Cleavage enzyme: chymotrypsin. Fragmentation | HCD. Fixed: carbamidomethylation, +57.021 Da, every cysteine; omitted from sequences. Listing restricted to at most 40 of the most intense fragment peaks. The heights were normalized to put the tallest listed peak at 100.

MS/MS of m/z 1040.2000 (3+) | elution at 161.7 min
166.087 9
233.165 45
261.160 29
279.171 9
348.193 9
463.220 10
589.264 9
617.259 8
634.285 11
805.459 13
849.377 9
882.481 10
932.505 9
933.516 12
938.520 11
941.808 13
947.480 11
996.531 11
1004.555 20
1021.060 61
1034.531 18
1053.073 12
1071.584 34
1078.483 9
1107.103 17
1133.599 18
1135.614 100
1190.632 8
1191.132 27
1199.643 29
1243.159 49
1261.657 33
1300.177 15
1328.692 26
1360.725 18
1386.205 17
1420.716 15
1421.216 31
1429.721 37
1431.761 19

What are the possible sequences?
LFSDGNSQGATPAAIEKAVQEAQRAGIEIF
Assignment confidence: high, 99%

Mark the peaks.
y1: 166.087
y2: 279.171
y7: 805.459
y8: 933.516
y9: 1004.555
y10: 1133.599
y11: 1261.657
y12: 1360.725
y13: 1431.761
y19(2+): 1021.060
y20(2+): 1071.584
y21(2+): 1107.103
y22(2+): 1135.614
y23(2+): 1199.643
y24(2+): 1243.159
y25(2+): 1300.177
y26(2+): 1328.692
y27(2+): 1386.205
y28(2+): 1429.721
b2: 261.160
b3: 348.193
b4: 463.220
b6: 634.285
b8: 849.377
b11: 1078.483
b28(2+): 1420.716
y23-H2O(2+): 1190.632
y23-NH3(2+): 1191.132
y28-NH3(2+): 1421.216
b6-NH3: 617.259
a2: 233.165
precursor-NH3(3+): 1034.531

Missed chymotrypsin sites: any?
2 left uncut: after L1 and F2.

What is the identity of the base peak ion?
m/z 1135.614 is labelled y22(2+), which refers to the last 22 residues (GATPAAIEKAVQEAQRAGIEIF), charge 2+.

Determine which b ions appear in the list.
b2, b3, b4, b6, b8, b11 and b28.